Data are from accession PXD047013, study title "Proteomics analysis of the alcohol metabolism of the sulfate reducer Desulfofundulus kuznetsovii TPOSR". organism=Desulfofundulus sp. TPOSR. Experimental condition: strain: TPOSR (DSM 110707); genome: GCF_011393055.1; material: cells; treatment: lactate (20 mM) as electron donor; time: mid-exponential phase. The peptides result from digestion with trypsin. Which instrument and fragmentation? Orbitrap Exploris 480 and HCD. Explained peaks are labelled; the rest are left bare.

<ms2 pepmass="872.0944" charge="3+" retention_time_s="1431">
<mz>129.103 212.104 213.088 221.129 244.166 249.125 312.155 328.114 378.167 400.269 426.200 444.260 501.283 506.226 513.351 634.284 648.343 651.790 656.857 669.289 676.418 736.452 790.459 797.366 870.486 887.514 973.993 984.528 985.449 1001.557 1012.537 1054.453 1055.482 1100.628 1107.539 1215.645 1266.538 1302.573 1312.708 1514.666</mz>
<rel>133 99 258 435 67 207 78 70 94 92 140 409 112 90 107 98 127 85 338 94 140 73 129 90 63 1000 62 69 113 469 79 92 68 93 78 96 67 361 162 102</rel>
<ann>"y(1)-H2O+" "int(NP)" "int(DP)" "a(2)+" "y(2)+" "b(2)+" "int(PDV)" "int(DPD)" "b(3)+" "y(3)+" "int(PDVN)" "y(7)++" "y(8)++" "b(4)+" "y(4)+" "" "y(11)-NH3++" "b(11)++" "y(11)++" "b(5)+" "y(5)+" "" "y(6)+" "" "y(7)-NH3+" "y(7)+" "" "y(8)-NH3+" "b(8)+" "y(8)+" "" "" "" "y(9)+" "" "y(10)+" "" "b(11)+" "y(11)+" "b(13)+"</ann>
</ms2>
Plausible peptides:
* TFEQYKGMTTDPDVNPNYIRPK (almost certain, 99%)
Theoretical neutral mass: 2613.2533 Da
Mass error: +3.1 ppm
Intensity explained: 89%
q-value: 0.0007
Protein: Adenylylsulfate reductase subunit A (SAMN02745219_03058, A0A1M6L506)
Measured neutral mass: 2613.261 Da
Termini: one end was not made by the enzyme
Order taken from the database: T1-F2, K6-M8, T9-D11, P21-K22